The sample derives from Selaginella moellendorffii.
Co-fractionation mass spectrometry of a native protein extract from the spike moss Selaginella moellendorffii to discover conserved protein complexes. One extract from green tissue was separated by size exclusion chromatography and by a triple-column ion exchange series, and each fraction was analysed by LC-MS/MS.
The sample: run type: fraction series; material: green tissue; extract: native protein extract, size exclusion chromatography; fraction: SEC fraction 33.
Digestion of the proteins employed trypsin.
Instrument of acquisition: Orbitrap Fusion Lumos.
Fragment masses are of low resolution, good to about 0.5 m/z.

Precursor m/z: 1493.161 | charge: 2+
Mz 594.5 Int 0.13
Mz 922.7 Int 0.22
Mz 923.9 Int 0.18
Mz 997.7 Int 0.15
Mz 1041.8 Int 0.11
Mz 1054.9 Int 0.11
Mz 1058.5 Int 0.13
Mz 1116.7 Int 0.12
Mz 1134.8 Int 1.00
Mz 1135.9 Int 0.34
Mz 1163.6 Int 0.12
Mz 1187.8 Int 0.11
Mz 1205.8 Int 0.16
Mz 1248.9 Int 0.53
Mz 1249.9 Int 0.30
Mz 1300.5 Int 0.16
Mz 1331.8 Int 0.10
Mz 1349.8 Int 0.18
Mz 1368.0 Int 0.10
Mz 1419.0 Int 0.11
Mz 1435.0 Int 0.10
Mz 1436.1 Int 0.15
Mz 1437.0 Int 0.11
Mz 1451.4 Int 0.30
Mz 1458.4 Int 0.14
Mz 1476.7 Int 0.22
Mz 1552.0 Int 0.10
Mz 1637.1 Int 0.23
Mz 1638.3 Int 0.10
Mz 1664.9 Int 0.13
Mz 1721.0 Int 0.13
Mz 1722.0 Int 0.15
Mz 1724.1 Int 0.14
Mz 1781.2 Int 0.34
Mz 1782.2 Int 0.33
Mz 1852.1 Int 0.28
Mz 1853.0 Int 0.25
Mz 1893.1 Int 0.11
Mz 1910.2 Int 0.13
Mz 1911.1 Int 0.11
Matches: {"DSSWNGATGSIEGSTTWNPDGGLTFDGAGK": 0.90}
Modifications: none
Elemental formula: C127H185N35O49
Share of listed intensity explained: 73%
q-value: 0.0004
Residues the ladder does not order: S2-I11, P19-D20, G21-T24, F25-K30
Matched peaks: 594.5 (y6); 922.7 (y10); 1116.7 (y12-H2O); 1134.8 (y12); 1135.9 (y12 isotope); 1187.8 (b12-H2O); 1205.8 (b12); 1248.9 (y13); 1249.9 (y13 isotope); 1331.8 (b14-H2O); 1349.8 (b14); 1435.0 (y14); 1436.1 (y29²⁺); 1552.0 (b16); 1637.1 (y16); 1721.0 (b17-NH3); 1722.0 (b17-NH3 isotope); 1724.1 (y17); 1781.2 (y18); 1782.2 (y18 isotope); 1852.1 (b18); 1853.0 (b18 isotope); 1893.1 (y19-NH3); 1910.2 (y19); 1911.1 (y19 isotope)